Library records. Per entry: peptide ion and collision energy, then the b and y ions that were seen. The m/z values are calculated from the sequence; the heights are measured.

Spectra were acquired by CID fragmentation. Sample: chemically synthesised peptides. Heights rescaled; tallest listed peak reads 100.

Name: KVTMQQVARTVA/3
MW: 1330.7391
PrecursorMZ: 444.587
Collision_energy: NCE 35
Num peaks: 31
165.113 1 b3++
189.123 1 y2
223.640 1 y4++
228.171 3 b2
230.633 1 b4++
259.158 2 y5++
290.171 2 y3
294.662 8 b5++
308.692 6 y6++
329.218 4 b3
358.692 28 b6++
372.722 8 y7++
408.226 68 b7++
436.751 10 y8++
446.272 1 y4
460.259 7 b4
502.271 2 y9++
517.309 62 y5
521.795 3 b9++
552.795 5 y10++
572.319 20 b10++
588.317 8 b5
602.329 8 y11++
616.378 21 y6
621.853 100 b11++
716.376 12 b6
744.436 4 y7
815.444 1 b7
872.495 1 y8
886.482 1 b8
1003.535 1 y9

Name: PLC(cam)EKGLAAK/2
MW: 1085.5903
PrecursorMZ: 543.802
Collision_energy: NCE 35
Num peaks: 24
211.144 18 b2
218.150 6 y2
230.150 1 y5++
289.187 6 y3
294.197 1 y6++
343.171 3 b6++
371.175 18 b3
399.713 1 b7++
402.271 3 y4
435.231 2 b8++
438.734 91 y8++
459.293 27 y5
470.750 7 b9++
495.276 50 y9++
500.217 32 b4
587.388 21 y6
628.312 12 b5
685.334 4 b6
716.430 27 y7
798.418 11 b7
869.455 22 b8
876.461 100 y8
940.492 38 b9
989.545 11 y9

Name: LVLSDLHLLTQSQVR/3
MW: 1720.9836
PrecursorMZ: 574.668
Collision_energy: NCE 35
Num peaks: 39
175.119 1 y1
213.160 12 b2
245.143 1 y4++
274.187 2 y2
309.172 1 y5++
326.244 2 b3
359.696 2 y6++
389.727 1 b7++
402.246 1 y3
413.276 1 b4
416.238 1 y7++
446.269 1 b8++
472.780 1 y8++
489.278 6 y4
502.811 3 b9++
528.303 1 b5
541.309 1 y9++
553.334 2 b10++
597.851 3 y10++
617.337 3 y5
617.364 3 b11++
641.387 1 b6
655.365 3 y11++
660.880 1 b12++
698.881 10 y12++
718.384 4 y6
724.909 5 b13++
755.423 100 y13++
774.443 3 b14++
778.446 1 b7
804.957 5 y14++
831.468 1 y7
891.530 1 b8
944.552 1 y8
1004.614 1 b9
1081.611 1 y9
1105.662 1 b10
1233.720 1 b11
1320.752 1 b12

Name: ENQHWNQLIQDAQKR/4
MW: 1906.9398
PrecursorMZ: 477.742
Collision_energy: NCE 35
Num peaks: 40
175.119 1 y1
206.450 1 y5+++
216.140 1 y3++
244.093 1 b2
249.137 1 y6+++
251.658 2 y4++
286.831 2 y7+++
303.214 1 y2
309.172 3 y5++
324.526 4 y8+++
348.148 1 b5++
367.212 3 y9+++
372.151 1 b3
373.201 15 y6++
405.170 9 b6++
405.226 9 y10+++
429.743 64 y7++
431.272 3 y3
467.253 4 y11+++
469.199 100 b7++
486.285 33 y8++
509.210 1 b4
512.939 7 y12+++
525.741 1 b8++
550.315 18 y9++
578.617 1 b14+++
593.640 2 y14+++
607.336 1 y10++
617.337 2 y5
646.313 1 b10++
695.290 1 b5
703.826 1 b11++
745.395 1 y6
768.905 1 y12++
803.374 1 b13++
809.333 1 b6
858.479 1 y7
867.421 1 b14++
889.956 1 y14++
937.391 1 b7

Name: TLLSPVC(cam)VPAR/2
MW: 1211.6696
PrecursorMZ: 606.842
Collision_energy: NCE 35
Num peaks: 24
175.119 1 y1
215.139 16 b2
246.156 1 y2
328.223 13 b3
343.209 14 y3
351.192 1 y6++
399.718 31 y7++
415.255 26 b4
442.277 4 y4
443.234 19 y8++
499.776 38 y9++
512.308 1 b5
556.318 1 y10++
602.308 2 y5
611.376 1 b6
701.376 3 y6
771.407 2 b7
798.429 100 y7
870.475 9 b8
885.461 59 y8
967.528 1 b9
998.545 27 y9
1038.565 1 b10
1111.629 1 y10

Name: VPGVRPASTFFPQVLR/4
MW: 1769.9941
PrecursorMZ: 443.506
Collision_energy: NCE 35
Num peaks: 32
175.119 3 y1
194.139 1 y3++
197.128 1 b2
254.150 3 b3
255.163 1 b5++
258.169 1 y4++
288.203 7 y2
306.695 100 y5++
339.208 1 b7++
380.229 5 y6++
382.724 1 b8++
387.271 19 y3
506.624 21 y13+++
506.782 21 b10++
509.319 1 b5
515.330 11 y4
525.632 1 y14+++
580.317 41 b11++
583.322 1 y10++
606.372 1 b6
612.383 25 y5
628.843 1 b12++
677.409 1 b7
692.872 5 b13++
742.406 1 b14++
759.433 1 y13++
759.451 1 y6
764.441 1 b8
865.489 1 b9
906.520 1 y7
1012.557 1 b10
1159.626 1 b11

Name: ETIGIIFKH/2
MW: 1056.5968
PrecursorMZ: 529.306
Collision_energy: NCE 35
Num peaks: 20
156.077 30 y1
231.098 11 b2
272.666 2 y4++
284.172 15 y2
329.208 3 y5++
344.182 2 b3
357.719 19 y6++
401.203 9 b4
414.261 67 y7++
431.240 50 y3
464.784 29 y8++
514.287 10 b5
544.324 100 y4
627.371 10 b6
657.408 18 y5
714.430 91 y6
774.440 8 b7
827.514 30 y7
902.535 17 b8
928.561 1 y8

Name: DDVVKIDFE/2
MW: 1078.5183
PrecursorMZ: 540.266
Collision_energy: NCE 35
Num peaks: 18
231.061 13 b2
295.129 15 y2
330.130 50 b3
393.206 1 b7++
410.156 5 y3
425.239 13 y7++
429.198 38 b4
466.740 2 b8++
482.753 1 y8++
523.240 10 y4
557.293 2 b5
651.335 71 y5
670.377 8 b6
750.403 100 y6
785.404 21 b7
849.472 26 y7
932.472 30 b8
964.499 1 y8

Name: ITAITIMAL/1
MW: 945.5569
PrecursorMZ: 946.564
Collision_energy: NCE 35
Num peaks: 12
286.176 1 b3
334.180 1 y3
399.260 5 b4
447.264 1 y4
500.308 14 b5
548.311 5 y5
613.392 69 b6
661.395 3 y6
732.432 2 y7
744.432 38 b7
815.470 100 b8
833.480 6 y8

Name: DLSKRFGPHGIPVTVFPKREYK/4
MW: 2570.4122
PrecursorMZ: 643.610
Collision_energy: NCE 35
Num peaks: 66
199.111 4 y4+++
200.787 21 b5+++
220.113 1 y3++
229.118 9 b2
274.161 3 y6+++
298.164 7 y4++
301.168 6 b8+++
310.176 24 y2
316.150 7 b3
323.184 3 y7+++
346.854 2 b9+++
356.206 4 y8+++
362.211 4 y5++
365.861 1 b10+++
374.211 8 b6++
402.722 6 b7++
403.556 2 b11+++
410.737 27 y6++
435.907 5 b12+++
439.219 7 y3
444.245 3 b4
451.248 4 b8++
455.263 4 y11+++
484.272 22 y7++
502.612 12 b14+++
519.778 21 b9++
533.806 6 y8++
535.635 12 b15+++
548.288 25 b10++
584.330 22 y9++
584.658 22 b16+++
595.320 22 y4
600.346 38 b5
604.830 74 b11++
609.009 36 y16+++
633.864 24 y10++
653.357 8 b12++
658.032 14 y17+++
659.707 6 b18+++
682.390 45 y11++
702.891 57 b13++
723.415 20 y5
747.415 25 b6
753.415 66 b14++
754.755 82 b20+++
767.443 41 y13++
781.774 100 y20+++
802.949 96 b15++
804.436 46 b7
809.109 62 b21+++
820.468 70 y6
835.972 19 y14++
876.483 27 b16++
884.499 7 y15++
901.489 23 b8
967.536 20 y7
986.544 4 y17++
1038.548 3 b9
1066.604 4 y8
1095.569 1 b10
1128.642 2 y19++
1131.629 1 b20++
1167.652 3 y9
1208.653 7 b11
1228.700 1 y21++
1363.773 2 y11